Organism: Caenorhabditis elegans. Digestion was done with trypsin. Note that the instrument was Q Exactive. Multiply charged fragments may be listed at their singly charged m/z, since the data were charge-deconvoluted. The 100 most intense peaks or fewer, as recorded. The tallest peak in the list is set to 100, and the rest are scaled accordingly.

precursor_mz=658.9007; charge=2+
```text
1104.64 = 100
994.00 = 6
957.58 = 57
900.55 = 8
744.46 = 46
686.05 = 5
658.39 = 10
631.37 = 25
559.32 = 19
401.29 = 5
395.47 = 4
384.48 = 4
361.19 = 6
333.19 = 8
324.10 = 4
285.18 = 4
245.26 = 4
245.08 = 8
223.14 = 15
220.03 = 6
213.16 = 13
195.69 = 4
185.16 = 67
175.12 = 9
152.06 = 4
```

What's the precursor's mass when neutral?
The calculation (m/z − 1.00728) × 2 returns 1315.787 Da.

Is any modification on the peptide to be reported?
Negative.

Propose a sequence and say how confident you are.
1) LVFGGVITEILR | 99%

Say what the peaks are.
175.12 is y1; 185.16 is a2; 213.16 is b2; 361.19 is internal VFGG; 401.29 is y3; 631.37 is y5; 744.46 is y6; 900.55 is y8; 957.58 is y9; 1104.64 is y10

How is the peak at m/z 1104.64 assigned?
m/z 1104.64 is identified as y10, representing the last 10 residues (FGGVITEILR), charge 1+.